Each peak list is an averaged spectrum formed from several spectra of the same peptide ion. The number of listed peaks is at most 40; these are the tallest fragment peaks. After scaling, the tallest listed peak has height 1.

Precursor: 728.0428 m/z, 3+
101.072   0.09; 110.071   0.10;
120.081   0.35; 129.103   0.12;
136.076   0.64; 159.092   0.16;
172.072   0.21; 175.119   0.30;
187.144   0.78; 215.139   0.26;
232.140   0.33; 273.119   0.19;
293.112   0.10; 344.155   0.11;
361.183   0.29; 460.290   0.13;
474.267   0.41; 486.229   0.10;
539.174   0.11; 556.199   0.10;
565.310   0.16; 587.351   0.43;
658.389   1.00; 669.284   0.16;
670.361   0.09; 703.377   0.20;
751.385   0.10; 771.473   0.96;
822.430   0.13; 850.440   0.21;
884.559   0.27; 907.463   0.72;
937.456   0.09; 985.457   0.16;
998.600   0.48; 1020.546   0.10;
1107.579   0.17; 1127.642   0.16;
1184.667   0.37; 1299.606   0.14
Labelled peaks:
y1 175.12
y4 460.29
y6 703.38
y7 850.44
y8 907.46
y9 1020.55
y10 1107.58
b3 273.12
b4 344.16
b6 486.23
imm F 120.08
imm Y 136.08
Hits:
  ASNAAAIALYESLGFNEATIR 99%
Matched intensity: 29%
Bonds covered: 10 of 20
Organism: Escherichia coli

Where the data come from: Origin (species): Escherichia coli. How were the ions fragmented? By HCD.